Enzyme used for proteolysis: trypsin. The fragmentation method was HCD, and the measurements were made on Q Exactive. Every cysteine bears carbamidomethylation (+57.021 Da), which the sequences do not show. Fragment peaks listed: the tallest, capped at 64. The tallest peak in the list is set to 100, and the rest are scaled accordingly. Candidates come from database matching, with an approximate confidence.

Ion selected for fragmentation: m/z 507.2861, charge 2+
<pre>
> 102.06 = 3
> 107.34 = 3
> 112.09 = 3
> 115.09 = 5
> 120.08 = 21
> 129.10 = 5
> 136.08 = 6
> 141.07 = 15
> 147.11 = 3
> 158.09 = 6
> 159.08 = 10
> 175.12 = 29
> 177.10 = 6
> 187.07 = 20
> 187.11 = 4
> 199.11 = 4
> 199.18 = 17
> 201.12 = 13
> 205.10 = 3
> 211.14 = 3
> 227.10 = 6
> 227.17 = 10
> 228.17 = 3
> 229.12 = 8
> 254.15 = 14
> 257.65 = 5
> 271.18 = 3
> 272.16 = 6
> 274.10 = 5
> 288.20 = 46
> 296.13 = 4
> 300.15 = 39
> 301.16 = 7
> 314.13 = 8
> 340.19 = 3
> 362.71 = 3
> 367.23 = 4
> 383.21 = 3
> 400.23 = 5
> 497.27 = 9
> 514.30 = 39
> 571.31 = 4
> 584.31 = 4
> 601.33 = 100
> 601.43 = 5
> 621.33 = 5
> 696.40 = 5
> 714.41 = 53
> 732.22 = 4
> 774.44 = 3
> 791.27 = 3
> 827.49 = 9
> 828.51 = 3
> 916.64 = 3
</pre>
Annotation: no ion series assigned
Call: no peptide assigned
Neutral mass: 1012.558 Da